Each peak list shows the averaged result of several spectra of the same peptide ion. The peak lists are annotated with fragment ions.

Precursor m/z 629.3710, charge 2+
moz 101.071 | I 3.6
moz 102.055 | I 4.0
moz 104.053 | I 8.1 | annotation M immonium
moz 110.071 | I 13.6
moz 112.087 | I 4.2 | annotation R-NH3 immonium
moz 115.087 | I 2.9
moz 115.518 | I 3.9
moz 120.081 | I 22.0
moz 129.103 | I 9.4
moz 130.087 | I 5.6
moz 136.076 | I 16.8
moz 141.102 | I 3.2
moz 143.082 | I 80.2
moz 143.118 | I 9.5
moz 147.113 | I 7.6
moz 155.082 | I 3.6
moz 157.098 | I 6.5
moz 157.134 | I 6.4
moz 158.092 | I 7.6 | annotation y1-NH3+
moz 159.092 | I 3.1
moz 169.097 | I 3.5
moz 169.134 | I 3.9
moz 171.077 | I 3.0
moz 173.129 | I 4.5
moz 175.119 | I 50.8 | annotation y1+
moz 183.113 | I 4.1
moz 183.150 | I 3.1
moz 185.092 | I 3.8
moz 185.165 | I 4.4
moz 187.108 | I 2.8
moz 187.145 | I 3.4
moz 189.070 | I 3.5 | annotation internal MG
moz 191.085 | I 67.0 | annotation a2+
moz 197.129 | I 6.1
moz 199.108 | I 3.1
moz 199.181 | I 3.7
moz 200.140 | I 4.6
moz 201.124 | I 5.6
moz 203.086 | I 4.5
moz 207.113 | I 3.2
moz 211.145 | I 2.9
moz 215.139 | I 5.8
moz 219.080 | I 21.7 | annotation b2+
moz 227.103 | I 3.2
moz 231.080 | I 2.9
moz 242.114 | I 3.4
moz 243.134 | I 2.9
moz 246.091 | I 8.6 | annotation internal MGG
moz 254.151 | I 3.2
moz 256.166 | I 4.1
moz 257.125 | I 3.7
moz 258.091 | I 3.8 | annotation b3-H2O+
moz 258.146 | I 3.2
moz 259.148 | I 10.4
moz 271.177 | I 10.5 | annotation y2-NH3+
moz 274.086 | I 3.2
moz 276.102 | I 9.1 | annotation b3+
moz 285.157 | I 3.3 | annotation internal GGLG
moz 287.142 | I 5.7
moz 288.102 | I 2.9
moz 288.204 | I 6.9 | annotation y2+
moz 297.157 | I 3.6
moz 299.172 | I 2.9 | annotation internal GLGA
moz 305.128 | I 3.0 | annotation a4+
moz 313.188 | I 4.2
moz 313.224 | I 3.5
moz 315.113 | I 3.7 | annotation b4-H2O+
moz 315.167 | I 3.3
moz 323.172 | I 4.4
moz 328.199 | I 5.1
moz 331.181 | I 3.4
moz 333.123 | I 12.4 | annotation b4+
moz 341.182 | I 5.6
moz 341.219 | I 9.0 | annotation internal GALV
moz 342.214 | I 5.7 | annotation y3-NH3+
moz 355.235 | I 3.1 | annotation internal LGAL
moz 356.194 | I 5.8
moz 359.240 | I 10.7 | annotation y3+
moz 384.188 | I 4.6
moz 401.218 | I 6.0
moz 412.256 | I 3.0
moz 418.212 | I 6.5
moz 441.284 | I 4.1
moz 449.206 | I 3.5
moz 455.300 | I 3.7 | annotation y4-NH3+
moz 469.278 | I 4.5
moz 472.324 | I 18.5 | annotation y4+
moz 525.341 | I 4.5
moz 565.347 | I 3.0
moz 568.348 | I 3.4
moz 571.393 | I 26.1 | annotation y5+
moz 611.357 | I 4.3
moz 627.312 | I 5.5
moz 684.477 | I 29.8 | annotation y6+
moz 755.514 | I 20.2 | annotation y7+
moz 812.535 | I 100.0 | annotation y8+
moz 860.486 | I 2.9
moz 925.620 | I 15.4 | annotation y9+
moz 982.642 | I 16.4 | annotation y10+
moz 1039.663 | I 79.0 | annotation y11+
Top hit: SMGGLGALVLALR
Reliability: very strong, 99%
PTMs: none | Monoisotopic mass: 1256.7275 Da | Share of listed intensity explained: 57% | From protein: S-formylglutathione hydrolase FrmB (frmB, P51025) | Protein positions: 145-157 | Taxon: Escherichia coli

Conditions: Source species: Escherichia coli. The method of fragmentation was HCD.